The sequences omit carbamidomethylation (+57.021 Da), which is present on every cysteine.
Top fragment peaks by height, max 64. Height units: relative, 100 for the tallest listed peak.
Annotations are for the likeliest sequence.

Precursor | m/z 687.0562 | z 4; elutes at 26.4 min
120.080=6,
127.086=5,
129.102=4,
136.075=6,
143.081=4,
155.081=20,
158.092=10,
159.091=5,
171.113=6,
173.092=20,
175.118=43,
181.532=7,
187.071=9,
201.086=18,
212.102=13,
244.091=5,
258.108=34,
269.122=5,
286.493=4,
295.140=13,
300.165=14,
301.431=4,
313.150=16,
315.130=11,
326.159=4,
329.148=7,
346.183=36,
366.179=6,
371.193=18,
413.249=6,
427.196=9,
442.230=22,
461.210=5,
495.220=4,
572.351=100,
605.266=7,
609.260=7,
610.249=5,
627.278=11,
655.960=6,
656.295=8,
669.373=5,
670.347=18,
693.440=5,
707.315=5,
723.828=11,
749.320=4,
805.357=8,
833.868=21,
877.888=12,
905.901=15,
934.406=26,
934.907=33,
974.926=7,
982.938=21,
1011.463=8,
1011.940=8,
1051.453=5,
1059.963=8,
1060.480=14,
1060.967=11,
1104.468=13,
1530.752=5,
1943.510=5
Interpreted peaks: 175.118 y1+ | 346.183 y3+ | 461.210 y4+ | 605.266 y6+ | 749.320 y8+ | 1104.468 y12+ | 723.828 y14++ | 805.357 y15++ | 833.868 y16++ | 905.901 y18++ | 934.406 y19++ | 982.938 y20++ | 1011.463 y21++ | 1059.963 y22++ | 201.086 b2+ | 315.130 b3+ | 627.278 b6+ | 158.092 y1-NH3+ | 1051.453 y22-NH3++ | 495.220 b5-H2O+ | 609.260 b6-H2O+ | 610.249 b6-NH3+ | 173.092 a2+ | 127.086 int. PG-CO | 155.081 int. PG | 212.102 int. NP | 244.091 int. EN | 269.122 int. NPG | 295.140 int. NPT-H2O | 313.150 int. NPT | 366.179 int. NPGP | 427.196 int. NPTN | 136.075 immonium Y | 159.091 immonium W | 934.907 y19++ iso1
Top hit: AENPTNPGPGGSGYWRPGNSGSGSDGNR (99%)
Calculated mass: 2744.1923 Da
Precursor error: +1.2 ppm
Bond coverage: 16 of 27
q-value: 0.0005
Precursor neutral mass: 2744.196 Da
Order not fixed by the main ion series: A1-E2, P4-N6, G11-S12, W15-R16, P17-S20, G21-S22, G23-S24, G26-N27

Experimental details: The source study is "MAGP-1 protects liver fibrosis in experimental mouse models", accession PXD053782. The sample under study is from Mus musculus. Sample details: material: liver extracellular matrix scaffold; genotype: wild type (Mfap2+/+ littermate); treatment: carbon tetrachloride (CCl4) injection; time: 8 weeks of CCl4; extract: decellularized insoluble matrix, in-solution digest. Protease: trypsin. Instrument: LTQ Orbitrap Elite; fragmentation: HCD.